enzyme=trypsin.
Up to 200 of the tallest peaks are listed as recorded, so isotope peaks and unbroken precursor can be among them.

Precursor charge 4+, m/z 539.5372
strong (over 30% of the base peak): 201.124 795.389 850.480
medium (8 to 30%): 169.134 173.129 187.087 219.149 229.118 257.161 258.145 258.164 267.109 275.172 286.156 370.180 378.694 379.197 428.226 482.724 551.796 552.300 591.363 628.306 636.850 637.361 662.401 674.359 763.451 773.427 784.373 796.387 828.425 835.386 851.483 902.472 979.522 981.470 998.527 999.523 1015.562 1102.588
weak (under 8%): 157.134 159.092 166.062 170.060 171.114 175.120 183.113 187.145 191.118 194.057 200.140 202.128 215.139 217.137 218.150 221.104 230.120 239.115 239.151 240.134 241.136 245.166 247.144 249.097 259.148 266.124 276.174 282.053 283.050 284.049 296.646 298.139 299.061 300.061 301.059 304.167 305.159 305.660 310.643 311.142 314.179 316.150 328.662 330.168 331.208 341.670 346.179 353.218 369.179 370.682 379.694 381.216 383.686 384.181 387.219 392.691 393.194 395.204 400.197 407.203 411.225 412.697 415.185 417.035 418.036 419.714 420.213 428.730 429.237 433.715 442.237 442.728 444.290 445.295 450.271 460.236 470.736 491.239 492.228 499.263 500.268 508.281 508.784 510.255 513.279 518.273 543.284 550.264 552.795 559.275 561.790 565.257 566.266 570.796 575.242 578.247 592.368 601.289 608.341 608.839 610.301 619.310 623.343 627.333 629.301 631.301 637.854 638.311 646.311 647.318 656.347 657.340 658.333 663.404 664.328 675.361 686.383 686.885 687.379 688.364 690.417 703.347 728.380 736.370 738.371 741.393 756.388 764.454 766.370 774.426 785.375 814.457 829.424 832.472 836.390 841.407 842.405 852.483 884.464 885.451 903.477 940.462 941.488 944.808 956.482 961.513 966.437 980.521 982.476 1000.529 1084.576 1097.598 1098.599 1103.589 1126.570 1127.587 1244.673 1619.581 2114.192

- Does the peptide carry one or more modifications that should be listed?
  None.

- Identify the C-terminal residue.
  Residue: lysine (K).

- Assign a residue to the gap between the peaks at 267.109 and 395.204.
  Peak-to-peak difference 128.095; matches lysine (K), residue mass 128.095.

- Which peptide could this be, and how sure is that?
  1. HEKNGAFVGISLEVGRADQK | 99%

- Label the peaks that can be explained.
  a2 239.115
b2-H2O 249.097
y2-H2O 257.161
y2-NH3 258.145
y2-NH3 isotope 259.148
b2 267.109
y2 275.172
y2 isotope 276.174
int. FVG 304.167
b6-NH3++ 310.643
b6-NH3++ isotope 311.142
int. SLE 330.168
b7-H2O++ 383.686
b7-NH3++ 384.181
y7++ 387.219
b7++ 392.691
b7++ isotope 393.194
b3 395.204
int. GRAD 400.197
int. SLEV 429.237
b8-NH3++ 433.715
b9++ 470.736
b4-H2O 491.239
y9++ 508.281
y9++ isotope 508.784
b10-H2O++ 518.273
y10-NH3++ 543.284
y10++ 551.796
y10++ isotope 552.300
b11-H2O++ 561.790
b11++ 570.796
y11++ 608.341
y11++ isotope 608.839
b12++ 627.333
y12++ 636.850
y6-H2O 656.347
y6 674.359
y6 isotope 675.361
y13++ 686.383
y13++ isotope 686.885
b14++ 741.393
b7-H2O 766.370
y7 773.427
y7 isotope 774.426
b7 784.373
b7 isotope 785.375
y8-H2O 884.464
y8-NH3 885.451
y8 902.472
y8 isotope 903.477
b9 940.462
y9-NH3 998.527
y9-NH3 isotope 999.523
y9-NH3 2nd isotope 1000.529
y9 1015.562
y10-H2O 1084.576
y10 1102.588
y10 isotope 1103.589

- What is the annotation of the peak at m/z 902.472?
  You are looking at y8 at m/z 902.472, which corresponds to the last 8 residues (EVGRADQK), charge 1+.

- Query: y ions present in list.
  y2, y6, y7, y8, y9, y10, y11, y12 and y13.

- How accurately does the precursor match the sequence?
  The calculated m/z is 539.5368, so the error is +0.7 ppm.

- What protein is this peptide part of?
  Outer membrane protein (B0X41_01985, A0AB36KDL6, Helicobacter pylori), residues 61 to 80 (not unique: other genes encoding it, 39).